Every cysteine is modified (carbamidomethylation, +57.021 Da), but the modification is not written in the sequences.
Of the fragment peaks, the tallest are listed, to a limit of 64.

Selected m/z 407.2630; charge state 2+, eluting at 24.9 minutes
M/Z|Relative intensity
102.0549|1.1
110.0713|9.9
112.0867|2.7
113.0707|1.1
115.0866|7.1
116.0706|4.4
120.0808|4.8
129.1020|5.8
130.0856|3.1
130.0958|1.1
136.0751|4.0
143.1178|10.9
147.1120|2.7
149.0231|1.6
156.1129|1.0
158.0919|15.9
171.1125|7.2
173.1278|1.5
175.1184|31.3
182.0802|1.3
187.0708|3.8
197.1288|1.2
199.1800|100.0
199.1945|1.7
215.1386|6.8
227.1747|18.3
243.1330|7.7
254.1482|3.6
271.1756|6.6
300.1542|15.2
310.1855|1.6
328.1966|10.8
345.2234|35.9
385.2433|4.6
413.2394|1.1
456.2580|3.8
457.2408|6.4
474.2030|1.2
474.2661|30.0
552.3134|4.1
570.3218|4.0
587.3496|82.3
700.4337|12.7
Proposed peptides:
* LIIEGIR | confident, 98%
Chemical formula: C37H68N10O10
Share of listed intensity explained: 86%
Backbone bonds with an ion: 5 of 6
Stretches of unproven order: G5-I6
Peaks accounted for: immonium E (102.05), immonium R-NH3 (112.09), internal GI-CO (143.12), y1-NH3 (158.09), internal GI (171.11), y1 (175.12), internal EG (187.07), a2 (199.18), internal IE-CO (215.14), b2 (227.17), internal IE (243.13), y2-NH3 (271.18), internal IEG (300.15), y3-NH3 (328.20), y3 (345.22), internal IIEG (413.24), y4-H2O (456.26), y4-NH3 (457.24), y4 (474.27), y5-NH3 (570.32), y5 (587.35), y6 (700.43)

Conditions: The biological material was derived from Homo sapiens. Conditions of this sample: material: normal palmar fascia explant tissue; clinical group: normal (carpal tunnel surgery control). The protease used was trypsin. Spectrometer: Q Exactive.